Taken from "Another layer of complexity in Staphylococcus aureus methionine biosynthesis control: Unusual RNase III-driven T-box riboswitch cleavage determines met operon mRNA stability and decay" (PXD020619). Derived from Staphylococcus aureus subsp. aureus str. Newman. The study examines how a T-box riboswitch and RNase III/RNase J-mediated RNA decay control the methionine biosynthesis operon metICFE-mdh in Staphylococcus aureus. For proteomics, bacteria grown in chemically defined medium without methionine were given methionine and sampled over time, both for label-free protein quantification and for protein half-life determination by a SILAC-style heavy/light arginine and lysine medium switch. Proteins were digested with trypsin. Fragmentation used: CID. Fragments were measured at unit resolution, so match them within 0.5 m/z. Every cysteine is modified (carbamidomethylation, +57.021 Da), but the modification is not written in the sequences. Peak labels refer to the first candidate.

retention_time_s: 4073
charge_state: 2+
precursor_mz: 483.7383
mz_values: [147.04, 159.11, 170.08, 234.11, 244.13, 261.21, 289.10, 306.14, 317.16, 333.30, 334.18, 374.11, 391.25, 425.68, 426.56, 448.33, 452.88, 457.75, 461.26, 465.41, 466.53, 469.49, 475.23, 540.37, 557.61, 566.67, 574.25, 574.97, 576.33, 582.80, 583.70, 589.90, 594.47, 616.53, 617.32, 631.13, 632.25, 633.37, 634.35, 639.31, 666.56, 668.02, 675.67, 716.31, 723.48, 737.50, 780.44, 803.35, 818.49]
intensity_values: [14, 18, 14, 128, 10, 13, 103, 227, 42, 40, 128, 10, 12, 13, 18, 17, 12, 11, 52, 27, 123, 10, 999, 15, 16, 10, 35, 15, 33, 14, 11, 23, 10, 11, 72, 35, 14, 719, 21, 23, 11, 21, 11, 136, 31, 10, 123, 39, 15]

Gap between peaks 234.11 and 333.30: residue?
Subtraction gives 99.19, which matches the residue mass of valine (V) (99.07).

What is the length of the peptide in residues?
It has 8 residues.

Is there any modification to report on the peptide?
No modification to report.

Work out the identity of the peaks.
  234.11 y2
  333.30 y3
  576.33 y5
  289.10 y5++
  633.37 y6
  780.44 y7
  334.18 b2
  634.35 b5
  617.32 b5-NH3
  716.31 b6-NH3
  803.35 b7-NH3
  306.14 a2

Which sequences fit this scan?
WFGQDVSK
Probability correct: 0.99

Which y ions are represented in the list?
y2, y3, y5, y6 and y7.

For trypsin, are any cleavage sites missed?
Missed cleavages: none.